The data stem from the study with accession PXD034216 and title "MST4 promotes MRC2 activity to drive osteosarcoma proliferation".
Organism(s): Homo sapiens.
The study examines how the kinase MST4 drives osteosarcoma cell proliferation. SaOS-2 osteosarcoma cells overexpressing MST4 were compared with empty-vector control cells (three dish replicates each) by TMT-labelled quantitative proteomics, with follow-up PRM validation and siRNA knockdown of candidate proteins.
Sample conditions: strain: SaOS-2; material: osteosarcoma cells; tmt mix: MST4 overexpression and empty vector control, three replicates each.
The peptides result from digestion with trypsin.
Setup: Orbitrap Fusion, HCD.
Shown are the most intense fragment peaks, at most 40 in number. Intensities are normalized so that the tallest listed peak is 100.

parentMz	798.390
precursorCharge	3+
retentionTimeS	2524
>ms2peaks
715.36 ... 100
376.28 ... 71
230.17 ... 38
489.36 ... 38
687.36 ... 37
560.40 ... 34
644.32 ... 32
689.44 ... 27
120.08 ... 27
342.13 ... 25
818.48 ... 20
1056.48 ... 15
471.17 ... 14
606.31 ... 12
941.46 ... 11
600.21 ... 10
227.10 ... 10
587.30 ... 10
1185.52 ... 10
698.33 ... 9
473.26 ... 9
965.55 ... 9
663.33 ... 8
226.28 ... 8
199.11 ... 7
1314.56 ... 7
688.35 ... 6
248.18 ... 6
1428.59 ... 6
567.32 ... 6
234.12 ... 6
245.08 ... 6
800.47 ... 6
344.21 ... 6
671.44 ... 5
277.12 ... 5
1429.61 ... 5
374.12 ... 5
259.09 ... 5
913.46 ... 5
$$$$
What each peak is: 120.08 imm F; 199.11 internal-PE-CO; 227.10 internal-PE; 230.17 tag ion; 245.08 internal-ED; 259.09 internal-EE; 277.12 internal-FE; 342.13 internal-PED; 344.21 b_1; 374.12 internal-EDE; 376.28 y_1; 471.17 internal-PEDE; 473.26 b_2; 489.36 y_2; 560.40 y_3; 587.30 b_3; 600.21 internal-PEDEE; 644.32 b_4; 687.36 a_5; 689.44 y_4; 698.33 b_5-NH3; 715.36 b_5; 800.47 y_5-H2O; 818.48 y_5; 913.46 a_7; 941.46 b_7; 965.55 y_6; 1056.48 b_8; 1185.52 b_9; 1314.56 b_10
Sequence: (tmt)-NENGAPEDEENFEEAIK(tmt) (prob. 0.99)
Modifications: a TMT 6/10/11-plex tag on the N-terminus and a TMT 6/10/11-plex tag on K17
Molecular formula: C96[13C]8H159N23[15N]2O39
Bonds covered: 15 of 16
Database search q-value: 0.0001
From protein: NEDD8-activating enzyme E1 regulatory subunit (NAE1, Q13564)
Observed mass: 2392.148 Da
Residues whose order the peaks leave open: P6-E7